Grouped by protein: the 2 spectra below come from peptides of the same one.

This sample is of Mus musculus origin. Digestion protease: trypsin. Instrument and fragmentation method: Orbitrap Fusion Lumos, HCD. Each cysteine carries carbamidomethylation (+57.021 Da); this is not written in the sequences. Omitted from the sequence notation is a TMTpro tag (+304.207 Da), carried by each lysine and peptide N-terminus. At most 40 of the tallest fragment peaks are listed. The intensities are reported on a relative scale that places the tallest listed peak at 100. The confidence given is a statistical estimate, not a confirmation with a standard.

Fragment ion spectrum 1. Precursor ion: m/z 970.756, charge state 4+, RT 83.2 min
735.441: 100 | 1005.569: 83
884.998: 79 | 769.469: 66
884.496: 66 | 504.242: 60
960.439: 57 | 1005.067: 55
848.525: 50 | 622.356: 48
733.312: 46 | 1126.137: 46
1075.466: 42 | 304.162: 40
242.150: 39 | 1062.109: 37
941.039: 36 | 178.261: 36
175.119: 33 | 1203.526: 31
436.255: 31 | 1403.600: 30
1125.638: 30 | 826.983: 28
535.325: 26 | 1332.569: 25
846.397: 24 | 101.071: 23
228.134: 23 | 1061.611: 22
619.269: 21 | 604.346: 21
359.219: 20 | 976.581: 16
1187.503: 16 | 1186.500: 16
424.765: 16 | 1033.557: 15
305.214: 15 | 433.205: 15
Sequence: MVSLLQEKN[+0.9840]DLQLQVQAEQDNLNDAEER - 98%
Interpreted peaks:
- immonium Q, 101.071
- y1, 175.119
- internal QV, 228.134
- internal LQ, 242.150
- y2, 304.162
- intact tag, 305.214
- y3, 433.205
- b1, 436.255
- y4, 504.242
- b2, 535.325
- b3-H2O, 604.346
- y5, 619.269
- b3, 622.356
- y6, 733.312
- b4, 735.441
- b8^2, 769.469
- b9^2, 826.983
- y7, 846.397
- b5, 848.525
- b10^2, 884.496
- b10^2+i, 884.998
- b11^2, 941.039
- y8, 960.439
- b6, 976.581
- b12^2, 1005.067
- b12^2+i, 1005.569
- b13^2, 1061.611
- b13^2+i, 1062.109
- y9, 1075.466
- b14^2, 1125.638
- b14^2+i, 1126.137
- y10-NH3, 1186.500
- y10-NH3+i, 1187.503
- y10, 1203.526
- y11, 1332.569
- y12, 1403.600

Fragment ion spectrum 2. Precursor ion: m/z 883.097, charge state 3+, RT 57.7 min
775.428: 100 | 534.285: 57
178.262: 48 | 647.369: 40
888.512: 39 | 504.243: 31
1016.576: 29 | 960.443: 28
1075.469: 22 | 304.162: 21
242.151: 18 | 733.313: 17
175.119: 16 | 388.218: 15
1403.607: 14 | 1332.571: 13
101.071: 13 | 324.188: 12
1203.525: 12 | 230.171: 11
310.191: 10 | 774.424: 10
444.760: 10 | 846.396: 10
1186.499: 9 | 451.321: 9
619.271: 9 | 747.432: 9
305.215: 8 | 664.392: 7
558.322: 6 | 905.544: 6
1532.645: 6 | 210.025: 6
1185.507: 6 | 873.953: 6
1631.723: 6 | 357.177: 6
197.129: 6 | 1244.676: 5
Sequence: NDLQLQVQ[+0.9840]AEQDNLNDAEER - 99%
Interpreted peaks:
- immonium Q, 101.071
- y1, 175.119
- internal LQ, 242.151
- y2, 304.162
- intact tag, 305.215
- internal DLQ, 357.177
- y4, 504.243
- b2, 534.285
- y5, 619.271
- b3, 647.369
- y6, 733.313
- a4, 747.432
- b4, 775.428
- y7, 846.396
- b5, 888.512
- y8, 960.443
- b6, 1016.576
- y9, 1075.469
- y10-H2O, 1185.507
- y10-NH3, 1186.499
- y10, 1203.525
- b8, 1244.676
- y11, 1332.571
- y12, 1403.607
- y13, 1532.645
- y14, 1631.723

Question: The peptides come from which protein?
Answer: Myosin-6 (Myh6, Q02566).